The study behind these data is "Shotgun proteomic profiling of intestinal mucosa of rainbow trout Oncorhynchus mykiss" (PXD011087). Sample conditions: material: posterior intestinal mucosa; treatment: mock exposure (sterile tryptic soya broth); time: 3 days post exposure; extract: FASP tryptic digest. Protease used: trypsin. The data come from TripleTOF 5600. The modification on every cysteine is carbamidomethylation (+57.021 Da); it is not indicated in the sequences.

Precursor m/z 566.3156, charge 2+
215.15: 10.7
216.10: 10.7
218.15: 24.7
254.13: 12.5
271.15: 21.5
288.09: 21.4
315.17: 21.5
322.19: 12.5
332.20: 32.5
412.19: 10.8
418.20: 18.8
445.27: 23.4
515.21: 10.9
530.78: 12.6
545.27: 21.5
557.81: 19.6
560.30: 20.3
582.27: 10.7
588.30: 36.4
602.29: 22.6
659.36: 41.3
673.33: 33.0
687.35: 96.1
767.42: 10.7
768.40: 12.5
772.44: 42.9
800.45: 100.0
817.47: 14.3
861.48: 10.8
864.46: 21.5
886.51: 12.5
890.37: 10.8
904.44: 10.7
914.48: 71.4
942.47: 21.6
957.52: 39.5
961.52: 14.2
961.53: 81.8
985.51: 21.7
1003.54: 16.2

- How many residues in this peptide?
  It contains 10 residues.

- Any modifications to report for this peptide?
  None.

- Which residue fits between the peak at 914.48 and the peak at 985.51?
  The peaks are 71.03 apart, matching alanine (A) with residue mass 71.04.

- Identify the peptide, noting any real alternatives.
  1. NRGPYVLNAK, probability 0.99

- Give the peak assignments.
    218.15 y2
  271.15 b2
  315.17 y3-NH3
  332.20 y3
  445.27 y4
  557.81 precursor-NH3(2+)
  588.30 b5
  659.36 a6
  687.35 b6
  772.44 a7
  800.45 b7
  861.48 y8
  914.48 b8
  985.51 b9
Likely interfering peptide: VAPPGLSHTPR (2+), giving y7 767.42, y8 864.46, b10 957.52, y9 961.52